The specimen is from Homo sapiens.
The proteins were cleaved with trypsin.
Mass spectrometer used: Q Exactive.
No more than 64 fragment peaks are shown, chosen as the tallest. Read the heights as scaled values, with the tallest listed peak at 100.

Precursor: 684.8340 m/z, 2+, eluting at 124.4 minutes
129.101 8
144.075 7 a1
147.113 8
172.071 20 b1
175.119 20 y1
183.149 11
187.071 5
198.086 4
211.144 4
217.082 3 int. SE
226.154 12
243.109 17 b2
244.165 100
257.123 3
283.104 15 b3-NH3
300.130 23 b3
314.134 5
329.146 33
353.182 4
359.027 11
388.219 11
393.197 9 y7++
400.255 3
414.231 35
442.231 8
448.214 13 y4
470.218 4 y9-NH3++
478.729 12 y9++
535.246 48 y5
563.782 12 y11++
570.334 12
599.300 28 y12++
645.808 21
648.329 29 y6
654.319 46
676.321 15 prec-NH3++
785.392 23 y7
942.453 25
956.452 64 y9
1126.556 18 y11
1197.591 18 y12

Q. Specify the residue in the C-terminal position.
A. Arginine, i.e. R.

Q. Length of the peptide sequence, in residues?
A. 13 amino acid residues.

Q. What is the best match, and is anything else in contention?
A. (+43.01)-QAGLGNHLSGSER
Confidence: 90%
Alternative assignments: none

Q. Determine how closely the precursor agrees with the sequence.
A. m/z calculated: 684.8344. Resulting error: -0.5 ppm.

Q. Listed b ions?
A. b1, b2 and b3.

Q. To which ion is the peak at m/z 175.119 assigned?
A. m/z 175.119 is assigned as y1, that is, the last residue (R), charge 1+.